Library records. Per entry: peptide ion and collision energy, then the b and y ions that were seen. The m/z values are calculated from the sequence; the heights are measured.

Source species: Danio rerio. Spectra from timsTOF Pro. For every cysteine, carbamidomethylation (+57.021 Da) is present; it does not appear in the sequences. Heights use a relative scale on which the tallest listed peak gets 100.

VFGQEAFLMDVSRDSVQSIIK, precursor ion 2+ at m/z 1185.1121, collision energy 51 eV
260.197(100) [y2]
304.166(16) [b3]
373.281(38) [y3]
432.224(72) [b4]
460.313(100) [y4]
561.267(16) [b5]
588.372(47) [y5]
632.304(64) [b6]
687.440(41) [y6]
774.472(62) [y7]
779.372(39) [b7]
889.499(47) [y8]
892.456(44) [b8]
1138.524(67) [b10]

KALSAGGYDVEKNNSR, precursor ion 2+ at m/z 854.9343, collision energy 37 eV
262.151(5) [y2]
313.223(36) [b3]
376.194(15) [y3]
400.255(22) [b4]
471.293(24) [b5]
490.237(27) [y4]
528.314(47) [b6]
585.336(23) [b7]
618.332(25) [y5]
747.374(51) [y6]
748.399(23) [b8]
846.443(100) [y7]
863.426(7) [b9]
961.470(31) [y8]
962.494(5) [b10]
1091.537(5) [b11]
1124.533(36) [y9]
1181.555(18) [y10]
1219.632(10) [b12]
1238.576(18) [y11]
1309.613(23) [y12]
1396.645(6) [y13]
1580.766(20) [y15]

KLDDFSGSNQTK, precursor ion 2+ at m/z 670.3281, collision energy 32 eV
357.213(79) [b3]
376.219(59) [y3]
472.240(78) [b4]
490.262(35) [y4]
577.294(88) [y5]
619.309(96) [b5]
634.315(13) [y6]
706.341(100) [b6]
721.348(69) [y7]
850.394(47) [b8]
868.416(60) [y8]
964.437(88) [b9]
983.443(88) [y9]
1092.496(69) [b10]
1098.470(56) [y10]
1193.543(13) [b11]
1211.554(13) [y11]

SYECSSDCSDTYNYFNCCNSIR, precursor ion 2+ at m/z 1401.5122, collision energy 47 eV
288.203(40) [y2]
375.235(69) [y3]
380.145(50) [b3]
489.278(35) [y4]
540.176(56) [b4]
627.208(100) [b5]
649.309(53) [y5]
714.240(95) [b6]
809.339(31) [y6]
829.267(27) [b7]
923.382(27) [y7]
1070.451(29) [y8]
1076.330(37) [b9]
1233.514(13) [y9]

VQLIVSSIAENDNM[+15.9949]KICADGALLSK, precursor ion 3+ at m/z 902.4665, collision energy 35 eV
228.134(29) [b2]
234.145(53) [y2]
341.218(100) [b3]
347.229(15) [y3]
454.302(39) [b4]
460.313(19) [y4]
553.371(16) [b5]
588.372(7) [y6]
640.403(7) [b6]
703.398(18) [y7]
718.865(30) [y13^2]
727.435(16) [b7]
774.436(16) [y8]
833.400(33) [y15^2]
840.519(16) [b8]
886.467(18) [b16^2]
897.922(32) [y16^2]
911.556(22) [b9]
933.440(47) [y17^2]
934.466(28) [y9]
989.982(33) [y18^2]
1002.000(36) [b18^2]
1033.498(7) [y19^2]
1047.550(7) [y10]
1059.514(15) [b19^2]
1077.014(30) [y20^2]
1126.548(56) [y21^2]
1175.645(37) [y11]
1180.085(35) [b22^2]
1183.091(50) [y22^2]
1239.633(14) [y23^2]